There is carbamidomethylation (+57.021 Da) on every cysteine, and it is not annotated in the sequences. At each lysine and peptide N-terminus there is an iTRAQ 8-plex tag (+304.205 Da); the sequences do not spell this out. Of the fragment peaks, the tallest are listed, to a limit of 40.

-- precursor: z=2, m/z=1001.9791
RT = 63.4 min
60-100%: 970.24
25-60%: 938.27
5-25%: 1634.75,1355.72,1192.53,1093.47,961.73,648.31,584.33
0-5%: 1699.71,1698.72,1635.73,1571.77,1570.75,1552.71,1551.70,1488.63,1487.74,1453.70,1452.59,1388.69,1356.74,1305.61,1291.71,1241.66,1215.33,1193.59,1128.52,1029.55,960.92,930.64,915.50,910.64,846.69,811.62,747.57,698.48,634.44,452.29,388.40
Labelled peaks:
648.31	y(4)
1093.47	y(8)
1192.53	y(9) +V
1305.61	y(10) +I
1452.59	y(11) +F
1551.70	y(12) +V
452.29	b(1) +M[Oxidation]
698.48	b(3) +VF
811.62	b(4) +I
910.64	b(5) +V
1355.72	b(9)
1193.59	y(9) M+1
1356.74	b(9) M+1
1453.70	y(11) M+1
1552.71	y(12) M+1
Matches:
  M[Oxidation]VFIVNSEDYM[Oxidation]YR (prob. 90%)
PTMs: oxidation on M1 and oxidation on M11
Chemical formula: C82[13C]7H135N20[15N]O27S2
Explained intensity: 21%
Bond coverage: 6 of 12
Protein match: SIN3 transcription regulator family member B (Sin3b, A0ABK0LBX2)
Stretches of unproven order: N6-D9, Y10-R13

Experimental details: Organism(s): Rattus rattus. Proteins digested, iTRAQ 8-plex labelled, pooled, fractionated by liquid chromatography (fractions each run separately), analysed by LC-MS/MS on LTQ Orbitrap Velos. Sample details: material: INS-1E insulinoma cells; strain: INS-1E. Proteolytic enzyme: trypsin. The instrument was LTQ Orbitrap Velos, and the fragmentation method was CID. The fragment scans are low resolution (about ±0.5 m/z).